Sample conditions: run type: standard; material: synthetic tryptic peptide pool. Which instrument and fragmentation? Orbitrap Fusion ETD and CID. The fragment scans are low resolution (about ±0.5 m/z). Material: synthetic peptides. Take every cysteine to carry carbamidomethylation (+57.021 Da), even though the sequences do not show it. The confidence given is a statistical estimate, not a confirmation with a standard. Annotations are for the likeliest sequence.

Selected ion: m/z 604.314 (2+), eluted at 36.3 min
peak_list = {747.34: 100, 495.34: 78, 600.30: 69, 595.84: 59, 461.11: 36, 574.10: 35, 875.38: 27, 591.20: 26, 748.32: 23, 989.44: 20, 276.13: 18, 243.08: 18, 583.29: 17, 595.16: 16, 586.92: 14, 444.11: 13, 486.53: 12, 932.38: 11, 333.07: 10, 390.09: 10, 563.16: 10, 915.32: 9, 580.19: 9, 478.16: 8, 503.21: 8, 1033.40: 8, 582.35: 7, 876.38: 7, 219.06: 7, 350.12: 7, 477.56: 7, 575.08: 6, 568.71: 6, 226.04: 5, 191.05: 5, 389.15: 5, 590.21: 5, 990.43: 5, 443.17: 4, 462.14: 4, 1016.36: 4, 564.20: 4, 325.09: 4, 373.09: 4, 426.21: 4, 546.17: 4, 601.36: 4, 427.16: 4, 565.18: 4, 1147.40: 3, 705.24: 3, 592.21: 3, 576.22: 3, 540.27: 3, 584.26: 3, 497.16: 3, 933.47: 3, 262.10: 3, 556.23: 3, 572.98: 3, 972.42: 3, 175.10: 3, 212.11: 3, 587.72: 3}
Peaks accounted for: y1+ 175.10 | a2+ 191.05 | b2+ 219.06 | y2+ 276.13 | b3+ 333.07 | y3+ 389.15 | b4-H2O+ 443.17 | b4-NH3+ 444.11 | b4+ 461.11 | b4+ M+1 462.14 | y8++ 495.34 | y4+ 503.21 | y9++ 568.71 | a5+ 580.19 | y5-H2O+ 582.35 | y5-NH3+ 583.29 | y5-NH3+ M+1 584.26 | b5-H2O+ 590.21 | b5-NH3+ 591.20 | b5-NH3+ M+1 592.21 | prec-H2O++ 595.16 | y5+ 600.30 | y5+ M+1 601.36 | b6+ 705.24 | y6+ 747.34 | y6+ M+1 748.32 | y7+ 875.38 | y7+ M+1 876.38 | b8-NH3+ 915.32 | b8+ 932.38 | b8+ M+1 933.47 | y8-NH3+ 972.42 | y8+ 989.44 | y8+ M+1 990.43 | b9-NH3+ 1016.36 | b9+ 1033.40
Interpretation: AFNQFPNLTR
Confidence: 0.99
Chemical formula: C55H82N16O15
Monoisotopic mass: 1206.6146 Da
Cleavages seen: 9 of 9
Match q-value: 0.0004